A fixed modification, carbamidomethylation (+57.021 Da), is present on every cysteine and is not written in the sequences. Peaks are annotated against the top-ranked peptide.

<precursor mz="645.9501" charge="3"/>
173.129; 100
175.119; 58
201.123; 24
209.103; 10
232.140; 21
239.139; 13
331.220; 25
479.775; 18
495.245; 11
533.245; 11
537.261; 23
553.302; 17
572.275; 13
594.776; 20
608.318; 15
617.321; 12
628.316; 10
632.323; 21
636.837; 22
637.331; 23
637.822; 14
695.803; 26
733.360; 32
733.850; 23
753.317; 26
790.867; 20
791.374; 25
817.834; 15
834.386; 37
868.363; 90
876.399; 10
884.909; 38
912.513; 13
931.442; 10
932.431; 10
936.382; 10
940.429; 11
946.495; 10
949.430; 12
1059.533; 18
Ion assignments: y1 175.119; y2 331.220; y4 632.323; y9²⁺ 537.261; y10²⁺ 594.776; y12²⁺ 695.803; y13²⁺ 753.317; y14²⁺ 817.834; y15²⁺ 868.363; b2 201.123; a2 173.129
What it could be:
- TVTEDSDDEASGPWDRR, 0.99
Modified residues: none | Precursor error: +2.2 ppm | Explained intensity: 47% | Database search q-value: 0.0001 | Precursor neutral mass: 1934.828 Da

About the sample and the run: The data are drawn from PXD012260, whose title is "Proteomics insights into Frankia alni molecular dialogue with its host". The sample material stems from Frankia alni ACN14a. Proteins were subjected to digestion with trypsin. Spectra were acquired on Q Exactive.